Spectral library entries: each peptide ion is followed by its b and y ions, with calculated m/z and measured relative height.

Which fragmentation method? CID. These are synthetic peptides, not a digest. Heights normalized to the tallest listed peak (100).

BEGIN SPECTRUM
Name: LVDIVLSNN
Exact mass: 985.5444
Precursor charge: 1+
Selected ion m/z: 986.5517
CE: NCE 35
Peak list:
328.1867   12% "b3"
441.2708   35% "b4"
447.2198   30% "y4"
540.3392   57% "b5"
546.2882   18% "y5"
653.4232   100% "b6"
659.3723   5% "y6"
740.4553   54% "b7"
774.3992   13% "y7"
854.4982   94% "b8"
873.4677   6% "y8"
END SPECTRUM

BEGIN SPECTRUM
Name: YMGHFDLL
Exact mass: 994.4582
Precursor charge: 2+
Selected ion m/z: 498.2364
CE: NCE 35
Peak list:
245.1860   11% "y2"
295.1111   12% "b2"
351.1845   2% "y6^2"
352.1326   1% "b3"
376.1471   4% "b6^2"
416.7047   7% "y7^2"
432.6891   26% "b7^2"
489.1915   69% "b4"
507.2813   2% "y4"
636.2599   4% "b5"
701.3617   54% "y6"
751.2868   21% "b6"
832.4022   6% "y7"
864.3709   100% "b7"
END SPECTRUM

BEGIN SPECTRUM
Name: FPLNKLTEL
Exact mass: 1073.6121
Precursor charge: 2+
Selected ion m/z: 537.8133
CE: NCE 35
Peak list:
245.1284   10% "b2"
261.1445   3% "y2"
358.2125   5% "b3"
362.1922   4% "y3"
407.7447   2% "b7^2"
415.7527   5% "y7^2"
464.2791   100% "y8^2"
472.2554   23% "b4"
475.2762   1% "y4"
600.3504   5% "b5"
603.3712   6% "y5"
713.4344   8% "b6"
717.4141   19% "y6"
814.4822   16% "b7"
830.4982   35% "y7"
927.5510   8% "y8"
943.5247   10% "b8"
END SPECTRUM

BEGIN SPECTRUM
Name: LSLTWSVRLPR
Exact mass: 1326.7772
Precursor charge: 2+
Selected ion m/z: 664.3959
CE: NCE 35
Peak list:
201.1234   9% "b2"
272.1717   44% "y2"
314.2074   3% "b3"
320.7163   6% "y5^2"
364.2323   9% "y6^2"
385.2558   65% "y3"
415.2551   15% "b4"
457.2720   41% "y7^2"
472.2716   3% "b8^2"
507.7958   47% "y8^2"
528.8137   65% "b9^2"
541.3569   24% "y4"
564.3378   76% "y9^2"
577.3400   6% "b10^2"
601.3344   15% "b5"
607.8538   50% "y10^2"
640.4253   71% "y5"
688.3665   3% "b6"
727.4573   38% "y6"
787.4349   3% "b7"
913.5366   26% "y7"
943.5359   100% "b8"
1014.5844   26% "y8"
1056.6200   68% "b9"
1127.6683   6% "y9"
1153.6729   41% "b10"
END SPECTRUM

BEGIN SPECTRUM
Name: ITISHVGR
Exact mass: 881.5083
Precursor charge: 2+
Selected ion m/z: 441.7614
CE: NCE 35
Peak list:
175.1190   4% "y1"
215.1390   30% "b2"
232.1404   11% "y2"
234.6375   16% "y4^2"
276.6606   2% "b5^2"
278.1535   15% "y5^2"
326.1949   2% "b6^2"
328.2231   5% "b3"
331.2088   23% "y3"
334.6956   100% "y6^2"
385.2194   93% "y7^2"
415.2551   8% "b4"
468.2677   37% "y4"
552.3140   9% "b5"
555.2997   99% "y5"
651.3824   9% "b6"
668.3839   95% "y6"
708.4039   3% "b7"
769.4315   24% "y7"
END SPECTRUM

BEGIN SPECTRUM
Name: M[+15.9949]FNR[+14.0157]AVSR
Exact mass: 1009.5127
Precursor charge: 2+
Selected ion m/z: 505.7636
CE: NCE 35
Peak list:
175.1190   51% "y1"
216.6319   6% "y4^2"
262.1510   30% "y2"
290.1390   9% "b4^2"
295.1111   15% "b2"
301.6903   13% "y5^2"
325.6576   9% "b5^2"
358.7117   18% "y6^2"
361.2194   23% "y3"
375.1918   27% "b6^2"
409.1540   28% "b3"
418.7078   28% "b7^2"
432.2565   99% "y4"
579.2708   23% "b4"
602.3733   8% "y5"
650.3079   21% "b5"
716.4162   7% "y6"
749.3763   100% "b6"
836.4083   95% "b7"
863.4846   4% "y7"
END SPECTRUM

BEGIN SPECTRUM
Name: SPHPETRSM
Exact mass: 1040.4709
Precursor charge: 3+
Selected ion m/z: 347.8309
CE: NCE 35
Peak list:
237.0903   5% "y2"
247.6232   2% "y4^2"
274.6268   8% "b5^2"
312.1445   5% "y5^2"
322.1510   26% "b3"
360.6709   99% "y6^2"
393.1915   3% "y3"
419.2037   2% "b4"
429.2003   11% "y7^2"
446.7172   8% "b8^2"
477.7267   100% "y8^2"
494.2391   11% "y4"
623.2817   3% "y5"
720.3345   11% "y6"
END SPECTRUM

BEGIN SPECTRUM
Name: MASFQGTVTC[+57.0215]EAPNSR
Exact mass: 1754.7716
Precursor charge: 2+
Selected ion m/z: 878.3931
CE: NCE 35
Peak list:
290.1169   2% "b3"
437.1853   4% "b4"
473.2467   85% "y4"
544.2838   36% "y5"
565.2439   11% "b5"
596.2748   4% "y11^2"
622.2654   4% "b6"
660.3041   8% "y12^2"
673.3264   19% "y6"
723.3130   9% "b7"
733.8383   15% "y13^2"
777.3543   23% "y14^2"
812.8729   9% "y15^2"
822.3815   26% "b8"
833.3571   34% "y7"
923.4291   6% "b9"
934.4047   100% "y8"
1033.4731   32% "y9"
1083.4598   6% "b10"
1134.5208   17% "y10"
1191.5422   64% "y11"
1212.5023   13% "b11"
1283.5394   38% "b12"
1319.6008   21% "y12"
1466.6693   4% "y13"
1581.6672   4% "b15"
END SPECTRUM